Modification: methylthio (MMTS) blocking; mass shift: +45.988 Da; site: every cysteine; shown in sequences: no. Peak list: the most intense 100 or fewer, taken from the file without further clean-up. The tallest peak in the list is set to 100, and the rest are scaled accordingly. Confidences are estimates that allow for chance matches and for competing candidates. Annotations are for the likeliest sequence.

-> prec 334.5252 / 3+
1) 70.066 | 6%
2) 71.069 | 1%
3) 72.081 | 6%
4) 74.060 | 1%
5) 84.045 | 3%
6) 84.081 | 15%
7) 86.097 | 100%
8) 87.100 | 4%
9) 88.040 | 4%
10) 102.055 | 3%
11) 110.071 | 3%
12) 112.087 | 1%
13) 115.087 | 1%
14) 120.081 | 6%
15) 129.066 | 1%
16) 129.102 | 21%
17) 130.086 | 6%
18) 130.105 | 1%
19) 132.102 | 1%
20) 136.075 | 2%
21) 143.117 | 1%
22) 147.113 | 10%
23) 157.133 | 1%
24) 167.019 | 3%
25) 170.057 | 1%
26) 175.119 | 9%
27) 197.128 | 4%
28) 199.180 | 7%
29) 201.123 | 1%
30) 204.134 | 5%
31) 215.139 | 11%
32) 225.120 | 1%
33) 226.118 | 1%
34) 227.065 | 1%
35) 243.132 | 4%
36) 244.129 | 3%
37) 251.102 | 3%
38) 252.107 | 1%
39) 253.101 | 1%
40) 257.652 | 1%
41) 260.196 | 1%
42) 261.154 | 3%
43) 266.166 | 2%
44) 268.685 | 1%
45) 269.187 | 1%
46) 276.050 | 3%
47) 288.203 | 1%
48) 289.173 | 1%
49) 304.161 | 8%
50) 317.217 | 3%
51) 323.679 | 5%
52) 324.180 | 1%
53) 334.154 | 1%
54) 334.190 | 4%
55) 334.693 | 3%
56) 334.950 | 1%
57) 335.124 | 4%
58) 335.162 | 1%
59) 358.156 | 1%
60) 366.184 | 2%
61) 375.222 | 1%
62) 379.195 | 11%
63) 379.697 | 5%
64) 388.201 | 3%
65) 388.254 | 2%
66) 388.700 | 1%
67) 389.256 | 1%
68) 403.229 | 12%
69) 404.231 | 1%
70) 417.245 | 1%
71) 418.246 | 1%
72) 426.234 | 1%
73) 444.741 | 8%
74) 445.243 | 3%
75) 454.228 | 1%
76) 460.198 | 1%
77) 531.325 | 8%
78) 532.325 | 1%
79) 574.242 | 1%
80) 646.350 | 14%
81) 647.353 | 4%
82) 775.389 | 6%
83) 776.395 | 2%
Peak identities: y1+ +R 175.119 | y2+ +E 304.161 | y3+ +V 403.229 | y4+ +K 531.325 | y4++ 266.166 | y5+ +D 646.350 | y5++ 323.679 | y6+ +E 775.389 | y6++ 388.201 | y7++ +L 444.741 | y4-NH3++ 257.652 | y6-H2O++ 379.195 | a2+ 199.180 | int(LE-CO) 215.139 | int(LE) 243.132 | int(DK) 244.129 | imm. V 72.081 | imm. E-H2O 84.045 | imm. K-NH3 84.081 | imm. L/I 86.097 | imm. D 88.040 | imm. E 102.055 | imm. R-NH3 112.087 | imm. L/I iso1 87.100 | y5++ iso1 324.180 | y6-H2O++ iso1 379.697 | y6++ iso1 388.700 | y3+ iso1 404.231 | y7++ iso1 445.243 | y4+ iso1 532.325 | y5+ iso1 647.353 | y6+ iso1 776.395
Sequences that fit:
1. ILEDKVER - very strong, 99%
Theoretical neutral mass: 1000.5553 Da
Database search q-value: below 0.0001
Protein: Trehalose synthase complex regulatory subunit TSL1 (TSL1, P38427)
Residues: 909-916
Observed mass: 1000.554 Da
Residues whose order the peaks leave open: none

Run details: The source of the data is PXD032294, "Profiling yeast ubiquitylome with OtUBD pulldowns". Taxon: Saccharomyces cerevisiae. Recorded for this sample: material: whole cell lysate, affinity pulldown eluate; medium: YPD; time: mid-exponential phase. The sample was digested using trypsin. Instrument used: Q Exactive.